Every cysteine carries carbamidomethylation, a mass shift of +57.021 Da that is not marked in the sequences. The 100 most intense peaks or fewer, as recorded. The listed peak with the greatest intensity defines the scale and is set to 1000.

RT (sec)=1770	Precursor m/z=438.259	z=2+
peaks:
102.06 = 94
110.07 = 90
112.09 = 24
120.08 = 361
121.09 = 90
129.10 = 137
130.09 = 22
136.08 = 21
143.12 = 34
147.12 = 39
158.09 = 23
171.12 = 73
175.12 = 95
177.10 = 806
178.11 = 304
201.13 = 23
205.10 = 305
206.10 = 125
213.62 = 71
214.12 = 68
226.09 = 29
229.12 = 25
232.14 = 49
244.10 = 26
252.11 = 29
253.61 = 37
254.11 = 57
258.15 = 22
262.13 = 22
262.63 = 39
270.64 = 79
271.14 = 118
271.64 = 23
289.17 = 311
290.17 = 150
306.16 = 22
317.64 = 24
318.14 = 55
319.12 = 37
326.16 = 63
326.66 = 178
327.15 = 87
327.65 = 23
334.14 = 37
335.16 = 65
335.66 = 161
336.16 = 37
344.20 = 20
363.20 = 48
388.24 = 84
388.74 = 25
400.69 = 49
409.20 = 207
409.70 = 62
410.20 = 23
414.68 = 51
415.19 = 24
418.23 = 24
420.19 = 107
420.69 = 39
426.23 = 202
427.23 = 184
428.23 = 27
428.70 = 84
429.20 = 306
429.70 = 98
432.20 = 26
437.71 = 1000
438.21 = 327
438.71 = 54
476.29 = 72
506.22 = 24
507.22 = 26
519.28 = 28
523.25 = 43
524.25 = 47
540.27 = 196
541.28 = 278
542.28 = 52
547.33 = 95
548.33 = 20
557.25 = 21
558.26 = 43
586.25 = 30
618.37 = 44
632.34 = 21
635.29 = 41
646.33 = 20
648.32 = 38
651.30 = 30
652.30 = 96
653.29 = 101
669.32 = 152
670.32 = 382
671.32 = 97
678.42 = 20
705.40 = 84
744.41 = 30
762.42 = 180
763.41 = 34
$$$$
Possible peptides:
- IGSAAITSR [90%]
Modifications: none | Formula: C36H66N12O13 | Bonds covered: 7 of 8 | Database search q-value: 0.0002 | Protein's organism: Brochothrix thermosphacta | Observed mass: 874.503 Da
Peaks accounted for:
112.09  immonium R-NH3
143.12  a2+
158.09  y1-NH3+
171.12  b2+
175.12  y1+
258.15  b3+
344.20  y7-H2O++
363.20  y3+
476.29  y4+
547.33  y5+
548.33  y5+ isotope
618.37  y6+
705.40  y7+
744.41  y8-H2O+
762.42  y8+

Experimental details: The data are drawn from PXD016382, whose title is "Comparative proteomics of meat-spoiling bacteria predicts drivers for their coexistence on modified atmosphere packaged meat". Recorded for this sample: material: bacterial cells; medium: meat simulation medium; time: exponential growth phase. Digest: trypsin. MS instrument: Q Exactive HF-X | fragmentation: HCD.